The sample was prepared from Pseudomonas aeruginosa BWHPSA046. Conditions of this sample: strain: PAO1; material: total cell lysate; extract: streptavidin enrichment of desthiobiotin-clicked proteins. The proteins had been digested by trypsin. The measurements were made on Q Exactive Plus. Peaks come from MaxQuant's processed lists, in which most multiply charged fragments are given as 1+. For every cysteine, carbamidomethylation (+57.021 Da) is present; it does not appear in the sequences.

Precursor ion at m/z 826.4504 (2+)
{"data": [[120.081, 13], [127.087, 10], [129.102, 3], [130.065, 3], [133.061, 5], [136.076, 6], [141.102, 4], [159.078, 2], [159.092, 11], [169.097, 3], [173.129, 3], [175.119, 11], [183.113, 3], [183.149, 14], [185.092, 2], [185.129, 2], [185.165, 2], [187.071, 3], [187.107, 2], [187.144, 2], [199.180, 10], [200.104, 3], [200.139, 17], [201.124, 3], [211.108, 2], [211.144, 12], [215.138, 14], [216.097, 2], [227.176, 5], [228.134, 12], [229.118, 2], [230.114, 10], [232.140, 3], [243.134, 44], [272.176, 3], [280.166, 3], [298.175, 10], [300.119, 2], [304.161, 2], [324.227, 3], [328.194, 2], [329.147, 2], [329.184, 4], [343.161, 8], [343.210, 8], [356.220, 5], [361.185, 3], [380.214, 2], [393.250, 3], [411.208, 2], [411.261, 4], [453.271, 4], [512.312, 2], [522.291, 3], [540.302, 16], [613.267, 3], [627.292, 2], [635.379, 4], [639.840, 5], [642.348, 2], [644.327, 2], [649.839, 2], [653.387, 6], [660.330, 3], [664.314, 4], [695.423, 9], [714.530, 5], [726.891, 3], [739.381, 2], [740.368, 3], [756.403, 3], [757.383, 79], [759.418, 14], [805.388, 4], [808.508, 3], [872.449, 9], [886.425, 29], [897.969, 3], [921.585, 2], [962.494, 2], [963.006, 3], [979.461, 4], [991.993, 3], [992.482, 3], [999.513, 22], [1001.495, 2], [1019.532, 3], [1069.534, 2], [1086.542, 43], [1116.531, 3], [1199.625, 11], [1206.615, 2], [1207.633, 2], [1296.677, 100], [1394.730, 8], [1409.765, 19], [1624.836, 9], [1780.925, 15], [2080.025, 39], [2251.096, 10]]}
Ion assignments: 159.078 -> internal EG-CO, 173.129 -> internal LS-CO, 175.119 -> y1, 183.113 -> internal LS-H2O, 183.149 -> internal LP-CO, 187.071 -> internal EG, 201.124 -> internal LS, 211.144 -> internal LP, 215.138 -> a2, 232.140 -> y2, 243.134 -> b2, 280.166 -> internal PLS-H2O, 298.175 -> internal PLS, 324.227 -> internal LPL, 356.220 -> b3, 361.185 -> y3, 411.261 -> internal LPLS, 453.271 -> b4, 540.302 -> internal PLSLE, 635.379 -> b6-H2O, 639.840 -> y12-H2O^2, 653.387 -> b6, 660.330 -> y6, 757.383 -> y7, 886.425 -> y8, 999.513 -> y9, 1086.542 -> y10, 1199.625 -> y11, 1296.677 -> y12, 1409.765 -> y13
Leading candidate: IELPLSLEPGLEEGR, probability 99%
Mods: none
Formula: C73H122N18O25
Calculated monoisotopic mass: 1650.8829 Da
Mass error: +2.1 ppm
Share of listed intensity explained: 57%
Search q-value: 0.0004
Observed mass: 1650.886 Da